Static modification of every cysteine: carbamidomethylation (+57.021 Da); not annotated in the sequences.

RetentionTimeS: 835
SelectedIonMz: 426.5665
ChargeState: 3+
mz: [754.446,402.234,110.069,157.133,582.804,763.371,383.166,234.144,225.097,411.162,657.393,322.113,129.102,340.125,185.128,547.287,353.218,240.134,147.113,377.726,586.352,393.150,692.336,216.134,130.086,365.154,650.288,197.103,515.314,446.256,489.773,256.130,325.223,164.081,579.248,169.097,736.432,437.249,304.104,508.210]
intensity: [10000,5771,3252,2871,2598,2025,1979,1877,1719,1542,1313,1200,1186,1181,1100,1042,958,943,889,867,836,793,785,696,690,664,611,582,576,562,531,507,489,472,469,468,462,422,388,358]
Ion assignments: imm. H (110.069); y1-H2O (129.102); y1-NH3 (130.086); y1 (147.113); a2 (157.133); internal PA (169.097); b2 (185.128); internal SH-CO (197.103); y2-H2O (216.134); internal SH (225.097); y2 (234.144); internal PAA (240.134); internal PAS (256.130); internal DSH-H2O (322.113); internal DSH (340.125); internal PAAL (353.218); y8^2 (377.726); y4 (402.234); internal ADSH (411.162); y9-H2O^2 (437.249); y9^2 (446.256); y10^2 (489.773); y5 (515.314); y11^2 (547.287); y12^2 (582.804); y6 (586.352); y7 (657.393); b7 (692.336); y8-H2O (736.432); y8 (754.446); b8 (763.371)
Proposed peptides:
1. LADSHPAALPASK	99%
PTMs: none; Precursor mass error: +0.1 ppm; Source protein: Kynureninase (BNA5, A0A8S8ZVG0); Taxon: Sordaria macrospora

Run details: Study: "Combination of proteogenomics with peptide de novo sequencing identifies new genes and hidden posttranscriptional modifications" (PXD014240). Material from Sordaria macrospora was analysed. The sample: strain: R19027 (wild type); genotype: wild type; genome: PRJNA391581; material: mycelium; time: 7 days; medium: BMM liquid medium; method: trypsin digestion, pH 8. Proteolysis: trypsin.